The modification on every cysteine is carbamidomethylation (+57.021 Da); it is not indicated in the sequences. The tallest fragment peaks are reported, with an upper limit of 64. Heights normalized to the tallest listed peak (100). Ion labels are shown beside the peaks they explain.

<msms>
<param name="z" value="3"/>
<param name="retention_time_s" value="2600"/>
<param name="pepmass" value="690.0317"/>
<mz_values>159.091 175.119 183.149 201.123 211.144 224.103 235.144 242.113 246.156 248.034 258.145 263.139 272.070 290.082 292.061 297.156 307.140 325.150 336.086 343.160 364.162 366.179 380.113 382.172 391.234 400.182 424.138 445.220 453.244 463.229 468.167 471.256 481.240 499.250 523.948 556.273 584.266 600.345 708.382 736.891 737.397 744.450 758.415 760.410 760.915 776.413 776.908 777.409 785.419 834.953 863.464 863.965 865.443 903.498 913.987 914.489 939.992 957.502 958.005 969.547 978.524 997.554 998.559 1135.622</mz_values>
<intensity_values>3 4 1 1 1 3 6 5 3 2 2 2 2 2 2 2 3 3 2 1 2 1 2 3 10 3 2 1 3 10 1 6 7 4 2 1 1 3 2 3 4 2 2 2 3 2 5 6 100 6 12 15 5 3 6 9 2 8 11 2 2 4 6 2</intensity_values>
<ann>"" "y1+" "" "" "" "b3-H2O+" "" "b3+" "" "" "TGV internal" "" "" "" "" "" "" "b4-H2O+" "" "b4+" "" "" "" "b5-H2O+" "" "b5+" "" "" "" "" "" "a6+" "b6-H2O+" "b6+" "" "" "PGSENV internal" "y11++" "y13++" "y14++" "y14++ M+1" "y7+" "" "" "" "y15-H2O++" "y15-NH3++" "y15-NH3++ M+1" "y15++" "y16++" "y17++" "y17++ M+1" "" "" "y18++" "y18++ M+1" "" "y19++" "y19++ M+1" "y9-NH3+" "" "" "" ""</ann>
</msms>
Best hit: GPSTGVPGSENVIEAVARATR (confidence 99%)
Monoisotopic mass: 2067.0709 Da
Mass error: +1.2 ppm
Matched intensity: 70%
Precursor neutral mass: 2067.073 Da
Residues the ladder does not order: G1-P2, S9-E10, N11-E14, A15-T20

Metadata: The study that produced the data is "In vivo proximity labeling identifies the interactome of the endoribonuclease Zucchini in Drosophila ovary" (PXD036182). The sample was prepared from Drosophila melanogaster. Sample details: material: ovary; extract: streptavidin-enriched biotinylated peptides. The peptides come from proteins digested with trypsin. The instrument was Orbitrap Eclipse, and the fragmentation method was HCD.